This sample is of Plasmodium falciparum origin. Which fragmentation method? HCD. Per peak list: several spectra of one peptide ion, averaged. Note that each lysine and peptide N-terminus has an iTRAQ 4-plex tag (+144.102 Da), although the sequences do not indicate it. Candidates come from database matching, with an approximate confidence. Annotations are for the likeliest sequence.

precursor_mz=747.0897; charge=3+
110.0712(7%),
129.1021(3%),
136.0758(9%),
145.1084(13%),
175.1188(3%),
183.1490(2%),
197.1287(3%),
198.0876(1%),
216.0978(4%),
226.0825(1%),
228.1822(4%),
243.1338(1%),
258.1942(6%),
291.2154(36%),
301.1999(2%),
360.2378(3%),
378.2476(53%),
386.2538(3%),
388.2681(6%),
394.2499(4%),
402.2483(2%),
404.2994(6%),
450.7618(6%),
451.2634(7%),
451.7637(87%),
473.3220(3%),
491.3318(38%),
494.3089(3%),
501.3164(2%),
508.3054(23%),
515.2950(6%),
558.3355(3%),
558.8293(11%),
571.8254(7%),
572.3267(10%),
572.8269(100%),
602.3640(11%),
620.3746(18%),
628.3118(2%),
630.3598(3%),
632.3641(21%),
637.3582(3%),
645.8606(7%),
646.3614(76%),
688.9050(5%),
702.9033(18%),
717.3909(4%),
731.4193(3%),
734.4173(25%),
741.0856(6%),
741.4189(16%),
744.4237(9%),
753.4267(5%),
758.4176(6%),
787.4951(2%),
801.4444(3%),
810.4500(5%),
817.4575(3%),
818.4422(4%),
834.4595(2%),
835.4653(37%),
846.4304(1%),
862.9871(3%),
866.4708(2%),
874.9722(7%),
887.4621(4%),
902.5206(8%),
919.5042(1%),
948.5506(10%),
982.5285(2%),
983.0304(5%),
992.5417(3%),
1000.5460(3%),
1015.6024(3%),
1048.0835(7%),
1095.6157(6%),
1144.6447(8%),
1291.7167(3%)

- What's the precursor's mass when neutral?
  By the relation M = (m/z − 1.00728) × 3, M is 2238.247 Da.

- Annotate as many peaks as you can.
  572.8269 -> b7^2+ | 451.7637 -> b5^2+ | 646.3614 -> b8^2+ | 378.2476 -> y2 | 491.3318 -> y3 | 835.4653 -> y6 | 291.2154 -> y1 | 734.4173 -> y5 | 508.3054 -> b6^2+ | 620.3746 -> y4 | 702.9033 -> b9^2+ | 741.4189 -> precursor-NH3^3+ | 145.1084 -> intact tag | 602.3640 -> y4-H2O | 948.5506 -> y7 | 744.4237 -> b10-H2O^2+ | 902.5206 -> b5 | 1144.6447 -> b7 | 874.9722 -> b12^2+ | 515.2950 -> b3 | 258.1942 -> b1 | 741.0856 -> precursor-H2O^3+ | 1095.6157 -> y8 | 753.4267 -> b10^2+ | 983.0304 -> y14-NH3^2+ | 810.4500 -> b11^2+ | 216.0978 -> internal-TN | 818.4422 -> y6-NH3 | 394.2499 -> b4^2+ | 717.3909 -> y5-NH3 | 1291.7167 -> b8 | 360.2378 -> y2-H2O | 817.4575 -> y6-H2O | 630.3598 -> internal-EKDI | 386.2538 -> b2 | 862.9871 -> y12^2+ | 1015.6024 -> b6 | 637.3582 -> b8-H2O^2+ | 801.4444 -> b11-H2O^2+ | 473.3220 -> y3-H2O | 402.2483 -> internal-EK | 982.5285 -> y14-H2O^2+ | 787.4951 -> b4 | 501.3164 -> internal-KDI | 243.1338 -> internal-IE | 198.0876 -> internal-TN-H2O

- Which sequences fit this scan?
  IQEKDIEFLTNELSK
Confidence: firm

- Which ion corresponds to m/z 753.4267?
  Peak m/z 753.4267 -> b10^2+: the first 10 residues (IQEKDIEFLT), charge 2+.

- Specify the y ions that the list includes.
  y1, y2, y3, y4, y5, y6, y7, y8 and y12.

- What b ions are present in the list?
  b1, b2, b3, b4, b5, b6, b7, b8, b9, b10, b11 and b12.